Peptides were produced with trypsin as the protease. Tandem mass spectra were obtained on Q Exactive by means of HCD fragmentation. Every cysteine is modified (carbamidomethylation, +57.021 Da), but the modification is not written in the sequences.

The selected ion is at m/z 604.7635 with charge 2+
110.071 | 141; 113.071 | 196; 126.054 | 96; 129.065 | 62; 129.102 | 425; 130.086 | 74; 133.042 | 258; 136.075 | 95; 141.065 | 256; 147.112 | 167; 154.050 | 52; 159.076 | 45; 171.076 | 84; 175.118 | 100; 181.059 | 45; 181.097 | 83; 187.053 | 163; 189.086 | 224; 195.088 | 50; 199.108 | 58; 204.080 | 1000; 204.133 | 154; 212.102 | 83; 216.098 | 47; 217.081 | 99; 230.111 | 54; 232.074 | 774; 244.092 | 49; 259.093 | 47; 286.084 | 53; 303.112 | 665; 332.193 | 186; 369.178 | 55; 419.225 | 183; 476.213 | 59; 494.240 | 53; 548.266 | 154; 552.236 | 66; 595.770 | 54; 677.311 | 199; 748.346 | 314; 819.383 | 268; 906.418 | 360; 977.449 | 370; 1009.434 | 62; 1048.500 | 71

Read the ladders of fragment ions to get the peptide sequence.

Charge 2+ and m/z 604.7635 put the neutral mass of the precursor at 1207.512 Da.

y ladder as read from the C-terminus, with water plus a proton (19.018) as the base:
y1 147.112: +128.094 = K
y2 204.133: +57.021 = G
y(n) 332.193: +128.060 = a gap that may be Q, or A + G (this step gives no order)
y(n) 419.225: +87.032 = S
y(n) 548.266: +129.041 = E
y(n) 677.311: +129.045 = E
y(n) 748.346: +71.035 = A
y(n) 819.383: +71.037 = A
y(n) 906.418: +87.035 = S
y(n) 977.449: +71.031 = A
y(n) 1048.500: +71.051 = A
Step from the final y ion to the whole peptide (MH+): 160.02 = C(+57.02)

b series, N-terminal residue first, counted from a proton (1.007):
b2 232.074: +231.067 = a gap that may be A + C(+57.02) (this step gives no order)
b3 303.112: +71.038 = A

That gives CAASAAEES{128.060}GK; these steps do not settle the rest.

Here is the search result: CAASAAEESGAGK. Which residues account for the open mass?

128.060: GA, 128.059 by calculation
The peptide's calculated mass is 1207.514 Da.

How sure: 0.99
What each peak is: int(GA) = 129.065, y1-H2O = 129.102, y1-NH3 = 130.086, a1 = 133.042, int(AS-H2O) = 141.065, y1 = 147.112, int(AS) = 159.076, int(ES-CO) = 189.086, a2 = 204.080, y2 = 204.133, int(AAS-H2O) = 212.102, int(SGA) = 216.098, int(ES) = 217.081, int(AAS) = 230.111, b2 = 232.074, int(EE) = 259.093, b3 = 303.112, y4 = 332.193, y5 = 419.225, y6 = 548.266, y7 = 677.311, y8 = 748.346, y9 = 819.383, y10 = 906.418, y11 = 977.449, y12 = 1048.500